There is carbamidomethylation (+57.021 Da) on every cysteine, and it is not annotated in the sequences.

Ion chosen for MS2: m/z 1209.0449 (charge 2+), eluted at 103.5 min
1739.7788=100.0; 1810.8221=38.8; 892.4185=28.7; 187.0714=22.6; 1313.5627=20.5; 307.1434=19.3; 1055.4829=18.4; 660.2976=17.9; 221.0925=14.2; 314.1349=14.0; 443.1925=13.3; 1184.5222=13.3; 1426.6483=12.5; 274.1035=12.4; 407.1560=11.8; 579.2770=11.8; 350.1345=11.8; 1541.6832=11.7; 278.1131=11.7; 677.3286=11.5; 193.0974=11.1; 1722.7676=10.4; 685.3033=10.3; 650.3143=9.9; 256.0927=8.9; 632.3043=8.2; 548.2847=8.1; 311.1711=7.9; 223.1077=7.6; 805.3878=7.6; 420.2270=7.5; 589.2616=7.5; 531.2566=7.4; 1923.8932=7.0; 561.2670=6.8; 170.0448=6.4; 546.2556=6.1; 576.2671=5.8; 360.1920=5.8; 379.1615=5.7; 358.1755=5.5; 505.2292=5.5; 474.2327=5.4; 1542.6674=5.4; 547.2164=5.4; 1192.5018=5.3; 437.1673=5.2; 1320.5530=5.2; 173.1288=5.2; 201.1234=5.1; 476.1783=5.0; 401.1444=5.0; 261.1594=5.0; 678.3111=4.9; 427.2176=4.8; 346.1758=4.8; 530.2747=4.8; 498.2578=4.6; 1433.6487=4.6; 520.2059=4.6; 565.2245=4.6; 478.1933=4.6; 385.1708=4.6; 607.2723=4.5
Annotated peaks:
  307.1434 y(2) +CK
  420.2270 y(3) +L
  548.2847 y(4) +Q
  677.3286 y(5) +E
  805.3878 y(6) +Q
  892.4185 y(7) +S
  1055.4829 y(8) +Y
  1184.5222 y(9) +E
  1313.5627 y(10) +E
  1426.6483 y(11) +I
  1541.6832 y(12) +D
  1739.7788 y(14) +PT
  1810.8221 y(15) +A
  1923.8932 y(16) +I
  221.0925 b(2) +GY
  278.1131 b(3) +G
  407.1560 b(4) +E
  607.2723 b(6) +SI
  678.3111 b(7) +A
  530.2747 y(4)-H2O
  531.2566 y(4)-NH3
  476.1783 b(5)-H2O
  589.2616 b(6)-H2O
  660.2976 b(7)-H2O
  193.0974 a(2)
  379.1615 a(4)
  579.2770 a(6)
  650.3143 a(7)
  173.1288 int. SI-CO
  187.0714 int. GE
  201.1234 int. SI
  256.0927 int. GES-H2O
  274.1035 int. GES
  314.1349 int. PTD
  350.1345 int. YGE
  385.1708 int. APTD
  427.2176 int. PTDI
  437.1673 int. YGES
  685.3033 int. PTDIEE
Best match: GYGESIAPTDIEEYSQEQLCK
Certainty: high
Alternatives: none found
Modifications: only the fixed ones; Calculated monoisotopic mass: 2416.0740 Da; Precursor mass error: +0.5 ppm; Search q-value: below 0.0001; Protein's organism: Dicentrarchus labrax; Neutral mass: 2416.075 Da

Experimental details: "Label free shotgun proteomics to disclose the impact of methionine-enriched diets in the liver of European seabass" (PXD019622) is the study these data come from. The sample material stems from Dicentrarchus labrax. Experimental condition: material: liver; time: 85 days of feeding. Digestion of the proteins employed trypsin. Data were collected on Q Exactive.